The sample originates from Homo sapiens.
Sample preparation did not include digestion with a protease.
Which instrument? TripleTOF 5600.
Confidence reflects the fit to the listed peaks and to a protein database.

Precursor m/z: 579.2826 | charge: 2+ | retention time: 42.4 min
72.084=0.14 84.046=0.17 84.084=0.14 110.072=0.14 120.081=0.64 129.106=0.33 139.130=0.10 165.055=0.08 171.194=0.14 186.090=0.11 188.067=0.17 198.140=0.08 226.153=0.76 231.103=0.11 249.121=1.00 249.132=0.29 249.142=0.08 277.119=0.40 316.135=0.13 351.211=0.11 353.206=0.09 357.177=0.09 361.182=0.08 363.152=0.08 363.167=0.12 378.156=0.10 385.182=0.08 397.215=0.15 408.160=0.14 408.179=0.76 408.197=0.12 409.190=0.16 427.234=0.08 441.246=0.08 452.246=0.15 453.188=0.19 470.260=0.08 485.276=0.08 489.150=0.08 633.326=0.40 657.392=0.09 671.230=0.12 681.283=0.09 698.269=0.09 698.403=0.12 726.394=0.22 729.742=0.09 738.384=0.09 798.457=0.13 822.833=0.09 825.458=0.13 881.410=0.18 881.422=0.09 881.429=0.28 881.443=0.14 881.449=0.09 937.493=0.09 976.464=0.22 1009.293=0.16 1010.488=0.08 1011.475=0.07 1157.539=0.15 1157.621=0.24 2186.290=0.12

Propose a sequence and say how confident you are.
FEFTPKPEY 0.99

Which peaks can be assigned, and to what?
[(249.121, "a2"), (408.179, "y3"), (120.081, "imm(F)"), (633.326, "y5"), (277.119, "b2"), (84.046, "imm(E-H2O)"), (881.443, "y7"), (1010.488, "y8")]

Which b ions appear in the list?
b2.